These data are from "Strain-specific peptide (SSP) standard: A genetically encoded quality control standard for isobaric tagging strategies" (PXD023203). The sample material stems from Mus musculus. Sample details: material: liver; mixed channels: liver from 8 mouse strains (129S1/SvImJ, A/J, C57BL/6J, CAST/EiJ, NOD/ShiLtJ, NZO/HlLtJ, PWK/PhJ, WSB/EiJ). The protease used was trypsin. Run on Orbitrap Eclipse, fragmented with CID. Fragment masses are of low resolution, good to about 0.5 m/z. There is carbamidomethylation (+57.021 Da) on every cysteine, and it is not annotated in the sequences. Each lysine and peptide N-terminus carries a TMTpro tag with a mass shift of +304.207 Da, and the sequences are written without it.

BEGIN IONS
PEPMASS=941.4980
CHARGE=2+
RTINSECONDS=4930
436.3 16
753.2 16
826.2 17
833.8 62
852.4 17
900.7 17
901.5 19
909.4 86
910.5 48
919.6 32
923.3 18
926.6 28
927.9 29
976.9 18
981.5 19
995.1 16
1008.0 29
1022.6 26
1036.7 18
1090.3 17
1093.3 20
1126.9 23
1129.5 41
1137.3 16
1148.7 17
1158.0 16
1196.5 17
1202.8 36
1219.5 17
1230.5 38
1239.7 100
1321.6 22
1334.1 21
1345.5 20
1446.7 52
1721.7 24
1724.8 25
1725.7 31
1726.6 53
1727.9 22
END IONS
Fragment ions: 901.5 y8; 1129.5 y10 +VE; 1345.5 y12 +SE; 1446.7 y13 +T; 436.3 b1 +M; 852.4 b5; 981.5 b6 +E; 1196.5 b8 +TN
Peptide candidates: {"MTSEVETNIVAVER": "90%"}
Molecular formula: C73[13C]7H137N19[15N]2O28S; Precursor mass error: -1.3 ppm; Backbone bonds with an ion: 6 of 13; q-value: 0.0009; Neutral mass: 1880.981 Da; Order taken from the database: S3-E4, T7-N8, I9-R14